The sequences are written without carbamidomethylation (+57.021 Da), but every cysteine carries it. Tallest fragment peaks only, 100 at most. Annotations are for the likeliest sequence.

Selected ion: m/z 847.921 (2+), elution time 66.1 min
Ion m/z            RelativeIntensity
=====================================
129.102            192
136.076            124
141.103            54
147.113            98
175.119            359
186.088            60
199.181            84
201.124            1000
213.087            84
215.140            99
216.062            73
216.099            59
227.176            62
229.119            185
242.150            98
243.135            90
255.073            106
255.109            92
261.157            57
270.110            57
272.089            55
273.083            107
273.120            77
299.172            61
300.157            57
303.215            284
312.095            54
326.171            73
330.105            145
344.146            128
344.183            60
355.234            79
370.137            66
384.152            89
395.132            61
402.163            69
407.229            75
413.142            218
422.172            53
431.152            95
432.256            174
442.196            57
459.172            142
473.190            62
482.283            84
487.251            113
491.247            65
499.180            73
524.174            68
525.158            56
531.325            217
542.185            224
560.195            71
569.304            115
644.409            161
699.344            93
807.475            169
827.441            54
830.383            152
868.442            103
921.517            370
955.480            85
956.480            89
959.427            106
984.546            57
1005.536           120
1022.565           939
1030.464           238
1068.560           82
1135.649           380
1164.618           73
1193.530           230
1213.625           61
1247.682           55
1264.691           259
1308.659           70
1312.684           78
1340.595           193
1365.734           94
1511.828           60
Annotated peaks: y1+ +R 175.119 | y2+ +K 303.215 | y3+ +E 432.256 | y4+ +V 531.325 | y5+ +I 644.409 | y6+ +Y 807.475 | y7+ +N 921.517 | y8+ +T 1022.565 | y9+ +I 1135.649 | y10+ +E 1264.691 | y11+ +T 1365.734 | b2+ +[Carbamyl]-DG 216.062 | b3+ +G 273.083 | b4+ +G 330.105 | b5+ +T 431.152 | b6+ +E 560.195 | y8-NH3+ 1005.536 | b3-H2O+ 255.073 | b4-H2O+ 312.095 | b5-H2O+ 413.142 | b6-H2O+ 542.185 | int(VE-CO) 201.124 | int(IT) 215.140 | int(TN) 216.099 | int(VE) 229.119 | int(EI) 243.135 | int(GGGT) 273.120 | int(TEI-H2O) 326.171 | int(TEI) 344.183 | immonium Y 136.076
ID: [Carbamyl]-DGGGTEITNYIVEKR
Est. probability: 99%
Chemical formula: C71H115N21O27
Monoisotopic mass: 1693.8271 Da
Matched intensity: 59%
Bonds covered: 13 of 14
Protein's organism: Homo sapiens
Observed mass: 1693.827 Da
Order not fixed by the main ion series: D1-G2

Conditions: The sample was sourced from Homo sapiens. Conditions of this sample: clinical group: histologically normal; time: fetal; material: heart; extract: basic reversed-phase peptide fractionation; method: basic reversed-phase fractionation, LTQ Orbitrap Elite; fraction: 21. The proteins underwent trypsin digestion. The fragmentation method was HCD.